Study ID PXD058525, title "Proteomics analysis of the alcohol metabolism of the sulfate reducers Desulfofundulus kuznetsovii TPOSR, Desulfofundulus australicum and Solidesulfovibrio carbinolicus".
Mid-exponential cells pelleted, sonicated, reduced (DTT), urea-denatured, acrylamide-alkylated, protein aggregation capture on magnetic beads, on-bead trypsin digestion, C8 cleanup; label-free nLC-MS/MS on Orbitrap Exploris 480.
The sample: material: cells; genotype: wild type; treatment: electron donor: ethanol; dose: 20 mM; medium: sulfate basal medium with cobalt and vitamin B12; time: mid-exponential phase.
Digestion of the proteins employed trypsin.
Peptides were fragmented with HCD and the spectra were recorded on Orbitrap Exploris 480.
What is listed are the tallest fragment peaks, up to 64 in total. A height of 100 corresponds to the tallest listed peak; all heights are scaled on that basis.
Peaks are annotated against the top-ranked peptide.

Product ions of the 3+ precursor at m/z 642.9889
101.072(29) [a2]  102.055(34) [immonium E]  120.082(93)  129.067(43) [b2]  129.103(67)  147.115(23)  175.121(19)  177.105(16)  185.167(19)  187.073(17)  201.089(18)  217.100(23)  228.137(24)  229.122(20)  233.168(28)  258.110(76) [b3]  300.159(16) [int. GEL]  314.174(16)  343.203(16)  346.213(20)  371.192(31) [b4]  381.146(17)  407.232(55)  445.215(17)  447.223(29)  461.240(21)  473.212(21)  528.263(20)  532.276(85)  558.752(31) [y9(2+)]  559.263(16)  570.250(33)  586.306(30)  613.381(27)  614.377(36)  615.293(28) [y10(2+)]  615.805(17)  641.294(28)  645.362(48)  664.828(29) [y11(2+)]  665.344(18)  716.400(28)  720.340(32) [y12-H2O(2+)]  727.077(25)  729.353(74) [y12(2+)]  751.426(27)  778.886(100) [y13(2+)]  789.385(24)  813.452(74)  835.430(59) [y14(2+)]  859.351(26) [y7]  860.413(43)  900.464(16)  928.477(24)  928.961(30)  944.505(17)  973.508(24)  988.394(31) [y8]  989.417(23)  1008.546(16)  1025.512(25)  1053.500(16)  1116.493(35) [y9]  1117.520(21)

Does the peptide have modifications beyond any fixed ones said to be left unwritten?
No modifications to list.

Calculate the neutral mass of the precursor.
M = (m/z − 1.00728) × 3 = 1925.945 Da.

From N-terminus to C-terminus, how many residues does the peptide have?
17 residues.

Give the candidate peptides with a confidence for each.
AGELVEVIKETDDERHS (prob. 0.99)

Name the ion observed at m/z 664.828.
m/z 664.828 is assigned as y11(2+), that is, the last 11 residues (VIKETDDERHS), charge 2+.

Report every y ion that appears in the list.
y7, y8, y9, y10, y11, y12, y13 and y14.

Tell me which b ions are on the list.
b2, b3 and b4.